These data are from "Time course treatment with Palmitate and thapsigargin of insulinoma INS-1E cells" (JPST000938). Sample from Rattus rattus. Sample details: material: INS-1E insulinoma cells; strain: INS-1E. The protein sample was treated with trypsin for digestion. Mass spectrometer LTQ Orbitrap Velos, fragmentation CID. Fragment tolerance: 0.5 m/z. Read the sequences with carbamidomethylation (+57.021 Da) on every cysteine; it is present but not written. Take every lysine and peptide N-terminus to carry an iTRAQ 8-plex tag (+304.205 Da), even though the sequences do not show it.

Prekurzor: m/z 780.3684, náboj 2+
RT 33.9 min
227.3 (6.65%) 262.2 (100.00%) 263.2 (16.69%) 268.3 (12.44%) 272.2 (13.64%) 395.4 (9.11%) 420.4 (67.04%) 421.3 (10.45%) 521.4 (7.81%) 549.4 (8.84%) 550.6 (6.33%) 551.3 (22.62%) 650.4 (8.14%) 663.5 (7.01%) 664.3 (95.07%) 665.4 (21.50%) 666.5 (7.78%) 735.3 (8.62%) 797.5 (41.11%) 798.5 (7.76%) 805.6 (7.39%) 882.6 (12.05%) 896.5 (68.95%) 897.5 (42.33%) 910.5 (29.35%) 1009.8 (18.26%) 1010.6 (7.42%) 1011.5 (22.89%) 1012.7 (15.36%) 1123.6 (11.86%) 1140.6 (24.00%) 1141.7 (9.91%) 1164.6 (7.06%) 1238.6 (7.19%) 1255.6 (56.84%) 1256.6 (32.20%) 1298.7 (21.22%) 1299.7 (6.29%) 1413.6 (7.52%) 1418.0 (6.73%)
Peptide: DEDVFVCESR
P(correct): 99%
Other candidates: none
Modifications: only the fixed ones; Elemental formula: C58[13C]7H102N17[15N]O24S; Monoisotopic mass: 1558.7240 Da; Precursor error: -1.1 ppm; Bond coverage: 7 of 9; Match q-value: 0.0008; Residues the ladder does not order: C7-E8, S9-R10
Matched peaks: 262.2 y2, 420.4 b1, 421.3 b1 13C, 521.4 a2, 549.4 b2, 551.3 y4, 650.4 y5, 664.3 b3, 665.4 b3 13C, 735.3 a4, 797.5 y6, 798.5 y6 13C, 896.5 y7, 897.5 y7 13C, 910.5 b5, 1009.8 b6, 1010.6 b6 13C, 1011.5 y8, 1012.7 y8 13C, 1123.6 y9-NH3, 1140.6 y9, 1141.7 y9 13C, 1298.7 b8, 1299.7 b8 13C